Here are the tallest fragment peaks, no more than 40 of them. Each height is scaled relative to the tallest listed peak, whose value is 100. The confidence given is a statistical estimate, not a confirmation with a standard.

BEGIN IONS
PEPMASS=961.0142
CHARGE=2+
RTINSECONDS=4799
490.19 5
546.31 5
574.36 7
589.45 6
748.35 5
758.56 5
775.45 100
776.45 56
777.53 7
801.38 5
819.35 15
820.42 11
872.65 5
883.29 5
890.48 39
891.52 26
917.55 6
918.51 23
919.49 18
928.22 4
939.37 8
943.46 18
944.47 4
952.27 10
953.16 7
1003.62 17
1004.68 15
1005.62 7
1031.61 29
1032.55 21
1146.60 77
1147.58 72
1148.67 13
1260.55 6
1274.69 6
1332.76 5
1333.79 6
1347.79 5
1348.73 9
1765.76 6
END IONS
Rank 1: [TMT6plex]-SQESSAVLN[Deamidated]GEVNK[TMT6plex] (prob. 99%)
Formula: C75[13C]8H139N19[15N]2O30
Theoretical neutral mass: 1920.0206 Da
Precursor error: -3.5 ppm
Bond coverage: 8 of 13
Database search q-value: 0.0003
Matched peaks: y(2) 490.19, a(3) 546.31, b(3) 574.36, y(3) 589.45, b(5) 748.35, y(5)-NH3 758.56, y(5) 775.45, y(5)+i 776.45, b(6)-H2O 801.38, b(6) 819.35, y(6) 890.48, y(6)+i 891.52, b(7) 918.51, precursor-H2O²⁺ 952.27, y(7) 1003.62, b(8) 1031.61, b(8)+i 1032.55, b(9) 1146.60, b(11) 1332.76, y(11) 1347.79

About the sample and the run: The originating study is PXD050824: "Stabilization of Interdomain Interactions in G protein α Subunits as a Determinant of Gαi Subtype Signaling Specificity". Organism(s): Homo sapiens. Proteins were subjected to digestion with trypsin. How were the spectra acquired? On Orbitrap Fusion, using CID. Fragment masses are of low resolution, good to about 0.5 m/z.